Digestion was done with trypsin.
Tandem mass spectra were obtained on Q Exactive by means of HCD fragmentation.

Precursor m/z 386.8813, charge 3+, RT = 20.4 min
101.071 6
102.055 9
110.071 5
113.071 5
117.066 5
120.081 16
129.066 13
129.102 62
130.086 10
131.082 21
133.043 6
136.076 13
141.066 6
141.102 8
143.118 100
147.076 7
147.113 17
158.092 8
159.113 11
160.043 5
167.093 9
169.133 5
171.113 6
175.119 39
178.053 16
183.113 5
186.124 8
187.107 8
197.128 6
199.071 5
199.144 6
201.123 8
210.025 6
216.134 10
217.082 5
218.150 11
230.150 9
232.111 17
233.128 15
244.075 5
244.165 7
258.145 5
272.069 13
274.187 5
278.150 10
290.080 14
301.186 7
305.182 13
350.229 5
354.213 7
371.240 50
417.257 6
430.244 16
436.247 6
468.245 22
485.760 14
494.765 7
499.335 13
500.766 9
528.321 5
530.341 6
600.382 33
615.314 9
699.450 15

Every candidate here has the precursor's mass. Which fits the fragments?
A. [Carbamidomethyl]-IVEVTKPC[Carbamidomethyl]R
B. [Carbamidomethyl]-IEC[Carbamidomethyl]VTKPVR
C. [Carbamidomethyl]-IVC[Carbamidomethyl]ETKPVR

Final answer: B, [Carbamidomethyl]-IEC[Carbamidomethyl]VTKPVR. How many b and y ions does each candidate match? 3 for A, 11 for B and 8 for C.

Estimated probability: 90%
Explained peaks: y1 175.12; y2 274.19; y3 371.24; y3²⁺ 186.12; y4 499.34; y5 600.38; y6 699.45; y6²⁺ 350.23; y7²⁺ 430.24; y8²⁺ 494.77; b1 171.11; y1-NH3 158.09; y3-NH3 354.21; y8-H2O²⁺ 485.76; a1 143.12; E immonium 102.06; C(cam) immonium 133.04